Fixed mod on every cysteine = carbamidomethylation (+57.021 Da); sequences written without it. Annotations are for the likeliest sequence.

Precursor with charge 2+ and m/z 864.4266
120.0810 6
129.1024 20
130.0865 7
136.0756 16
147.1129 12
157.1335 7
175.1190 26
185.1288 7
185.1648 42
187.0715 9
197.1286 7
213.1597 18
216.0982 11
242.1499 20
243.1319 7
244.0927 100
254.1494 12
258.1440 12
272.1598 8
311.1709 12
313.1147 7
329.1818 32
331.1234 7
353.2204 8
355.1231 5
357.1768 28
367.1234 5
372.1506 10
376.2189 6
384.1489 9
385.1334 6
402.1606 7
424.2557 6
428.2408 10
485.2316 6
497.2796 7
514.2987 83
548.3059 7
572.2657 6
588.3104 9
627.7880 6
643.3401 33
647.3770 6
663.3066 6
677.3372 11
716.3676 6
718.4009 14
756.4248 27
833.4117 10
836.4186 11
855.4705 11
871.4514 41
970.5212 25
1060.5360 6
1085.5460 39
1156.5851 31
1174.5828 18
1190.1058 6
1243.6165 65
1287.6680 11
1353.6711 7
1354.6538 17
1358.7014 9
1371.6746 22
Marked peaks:
175.1190,y1
187.0715,internal GE
216.0982,a3
242.1499,internal IQ
243.1319,internal EI
244.0927,b3
329.1818,a4
357.1768,b4
402.1606,internal QSAD
485.2316,b5
514.2987,y4
572.2657,b6
643.3401,y5
677.3372,y12-18(2+)
756.4248,y6
871.4514,y7
970.5212,y8
1085.5460,y9
1156.5851,y10
1243.6165,y11
1353.6711,y12-18
1354.6538,y12-17
1371.6746,y12
Possible identities:
* GGEIQSADVDLEPLER (prob. 99%)
PTMs: none
Theoretical neutral mass: 1726.8374 Da
Precursor mass error: +0.7 ppm
Backbone bonds with an ion: 11 of 15
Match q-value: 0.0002
Source protein: PI31 proteasome regulator N-terminal domain-containing protein (Esi_0051_0122, D7G3L0)
Position in protein: 130-145
Species: Ectocarpus siliculosus
Residues whose order the peaks leave open: G1-E3, P13-E15

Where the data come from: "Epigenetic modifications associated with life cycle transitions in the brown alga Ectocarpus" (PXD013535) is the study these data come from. The sample is from Ectocarpus siliculosus. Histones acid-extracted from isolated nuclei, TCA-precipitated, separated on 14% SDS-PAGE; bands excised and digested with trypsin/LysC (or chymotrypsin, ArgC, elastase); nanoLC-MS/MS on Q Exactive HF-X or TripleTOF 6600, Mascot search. Sample details: strain: Ec32; material: histones from isolated nuclei; extract: acid-extracted histones, SDS-PAGE gel band, protease digest. The peptides result from digestion with trypsin. Measured on Q Exactive HF-X (HCD).